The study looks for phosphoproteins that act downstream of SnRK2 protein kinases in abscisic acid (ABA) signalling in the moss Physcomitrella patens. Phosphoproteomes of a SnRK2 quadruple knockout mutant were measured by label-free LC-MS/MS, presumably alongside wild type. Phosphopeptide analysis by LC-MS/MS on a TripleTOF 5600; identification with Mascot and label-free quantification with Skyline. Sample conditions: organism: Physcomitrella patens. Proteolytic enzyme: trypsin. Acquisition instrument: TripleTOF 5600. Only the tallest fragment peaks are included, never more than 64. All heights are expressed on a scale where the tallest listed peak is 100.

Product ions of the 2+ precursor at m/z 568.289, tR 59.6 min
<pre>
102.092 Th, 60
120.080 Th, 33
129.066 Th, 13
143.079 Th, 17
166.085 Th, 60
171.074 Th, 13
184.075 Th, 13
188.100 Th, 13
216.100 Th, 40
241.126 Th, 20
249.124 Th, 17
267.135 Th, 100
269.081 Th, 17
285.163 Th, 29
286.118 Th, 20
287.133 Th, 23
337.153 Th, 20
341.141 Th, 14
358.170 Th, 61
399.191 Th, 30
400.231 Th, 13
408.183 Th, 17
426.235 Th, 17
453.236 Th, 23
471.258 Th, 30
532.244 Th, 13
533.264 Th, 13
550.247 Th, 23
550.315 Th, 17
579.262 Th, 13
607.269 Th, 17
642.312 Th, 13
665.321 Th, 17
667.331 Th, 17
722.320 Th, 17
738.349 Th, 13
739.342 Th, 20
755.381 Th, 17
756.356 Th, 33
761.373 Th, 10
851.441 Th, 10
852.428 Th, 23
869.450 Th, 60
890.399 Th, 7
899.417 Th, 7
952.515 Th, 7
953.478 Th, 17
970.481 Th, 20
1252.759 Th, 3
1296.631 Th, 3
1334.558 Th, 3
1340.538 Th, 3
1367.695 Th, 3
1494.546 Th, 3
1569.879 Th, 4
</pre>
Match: NTAALNGNITF, probability 0.99
Mods: none
Molecular formula: C49H78N14O17
Intensity explained: 60%
Cleavages seen: 8 of 10
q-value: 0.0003
Measured neutral mass: 1134.563 Da
Residues whose order the peaks leave open: N1-T2, N6-G7
Fragment matches: 267.135 = y2, 358.170 = b4, 166.085 = y1, 869.450 = b9, 216.100 = b2, 120.080 = F immonium, 756.356 = b8, 471.258 = b5, 453.236 = b5-18, 287.133 = b3, 852.428 = b9-17, 739.342 = b8-17, 970.481 = b10, 665.321 = y6, 143.079 = int(AA), 249.124 = y2-18, 953.478 = b10-17, 341.141 = b4-17, 188.100 = a2, 533.264 = y5-18, 642.312 = b7, 738.349 = b8-18, 761.373 = y7-17, 851.441 = b9-18